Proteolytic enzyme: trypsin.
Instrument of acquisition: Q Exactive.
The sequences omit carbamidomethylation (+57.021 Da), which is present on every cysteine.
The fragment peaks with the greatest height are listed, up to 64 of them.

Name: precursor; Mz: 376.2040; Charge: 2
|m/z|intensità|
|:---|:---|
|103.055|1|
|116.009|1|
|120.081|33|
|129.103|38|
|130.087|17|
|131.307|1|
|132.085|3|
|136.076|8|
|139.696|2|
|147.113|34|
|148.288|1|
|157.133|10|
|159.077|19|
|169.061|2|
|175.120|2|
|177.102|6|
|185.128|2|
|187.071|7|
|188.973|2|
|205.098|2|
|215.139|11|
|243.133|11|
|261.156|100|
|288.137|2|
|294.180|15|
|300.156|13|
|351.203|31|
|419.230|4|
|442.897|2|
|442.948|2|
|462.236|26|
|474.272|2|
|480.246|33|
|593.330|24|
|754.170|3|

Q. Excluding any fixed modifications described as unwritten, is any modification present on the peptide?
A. No modification to report.

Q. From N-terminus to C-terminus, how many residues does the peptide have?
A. Residue count: 7.

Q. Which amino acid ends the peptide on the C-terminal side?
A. K, that is, lysine.

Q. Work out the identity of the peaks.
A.
mz,ion
147.113,y1 +K
294.180,y2 +F
351.203,y3 +G
480.246,y4 +E
593.330,y5 +I
159.077,b2 +SA
129.103,y1-H2O
130.087,y1-NH3
462.236,y4-H2O
157.133,internal-AI-CO
169.061,internal-EG-H2O
177.102,internal-GF-CO
185.128,internal-AI
187.071,internal-EG
205.098,internal-GF
215.139,internal-IE-CO
243.133,internal-IE
300.156,internal-IEG
120.081,imm. F

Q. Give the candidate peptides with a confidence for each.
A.
- SAIEGFK (0.98)

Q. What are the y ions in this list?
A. y1, y2, y3, y4 and y5.

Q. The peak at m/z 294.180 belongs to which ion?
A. m/z 294.180 is labelled y2, which refers to the last 2 residues (FK), charge 1+.

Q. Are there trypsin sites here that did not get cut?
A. The peptide contains none.